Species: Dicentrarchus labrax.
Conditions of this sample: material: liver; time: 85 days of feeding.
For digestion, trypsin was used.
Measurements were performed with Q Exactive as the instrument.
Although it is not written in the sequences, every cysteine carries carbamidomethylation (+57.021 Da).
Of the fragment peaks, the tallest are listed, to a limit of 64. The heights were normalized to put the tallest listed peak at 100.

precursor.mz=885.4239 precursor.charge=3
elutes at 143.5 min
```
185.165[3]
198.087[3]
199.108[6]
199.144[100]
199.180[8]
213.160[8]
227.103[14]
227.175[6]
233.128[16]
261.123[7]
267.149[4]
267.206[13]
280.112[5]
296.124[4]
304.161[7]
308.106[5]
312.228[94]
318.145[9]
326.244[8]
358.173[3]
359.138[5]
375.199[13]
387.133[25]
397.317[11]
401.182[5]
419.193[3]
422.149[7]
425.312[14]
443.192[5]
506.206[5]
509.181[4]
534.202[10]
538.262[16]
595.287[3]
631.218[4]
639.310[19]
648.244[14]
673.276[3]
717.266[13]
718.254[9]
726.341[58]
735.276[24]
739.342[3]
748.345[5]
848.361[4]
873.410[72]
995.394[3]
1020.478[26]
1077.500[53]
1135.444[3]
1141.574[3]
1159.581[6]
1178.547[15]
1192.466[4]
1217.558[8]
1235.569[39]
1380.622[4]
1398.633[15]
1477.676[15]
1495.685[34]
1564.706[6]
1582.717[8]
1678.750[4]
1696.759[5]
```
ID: VVLLPECFNSPYGTGFFSTYAER
Match confidence: 0.99
Modified residues: only the fixed ones | Monoisotopic mass: 2653.2523 Da | Error: -0.9 ppm | Share of listed intensity explained: 89% | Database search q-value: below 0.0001 | Order taken from the database: P5-F8, E22-R23
Fragment assignments:
- 185.165: int. VL-CO
- 199.108: int. PE-CO
- 199.144: b2
- 199.180: int. LL-CO
- 213.160: int. VL
- 227.103: int. PE
- 227.175: int. LL
- 261.123: y4-NH3(2+)
- 280.112: int. CF-CO
- 304.161: y2
- 308.106: int. CF
- 312.228: b3
- 318.145: int. PYG
- 326.244: int. VLL
- 358.173: y3-NH3
- 375.199: y3
- 387.133: int. PEC
- 397.317: a4
- 419.193: int. PYGT
- 422.149: int. CFN
- 425.312: b4
- 509.181: int. CFNS
- 534.202: int. PECF
- 538.262: y4
- 639.310: y5
- 648.244: int. PECFN
- 726.341: y6
- 735.276: int. PECFNS
- 739.342: y13-H2O(2+)
- 748.345: y13(2+)
- 873.410: y7
- 1020.478: y8
- 1077.500: y9
- 1141.574: b10-H2O
- 1159.581: b10
- 1178.547: y10
- 1217.558: y11-H2O
- 1235.569: y11
- 1380.622: y12-H2O
- 1398.633: y12
- 1477.676: y13-H2O
- 1495.685: y13
- 1564.706: y14-H2O
- 1582.717: y14
- 1678.750: y15-H2O
- 1696.759: y15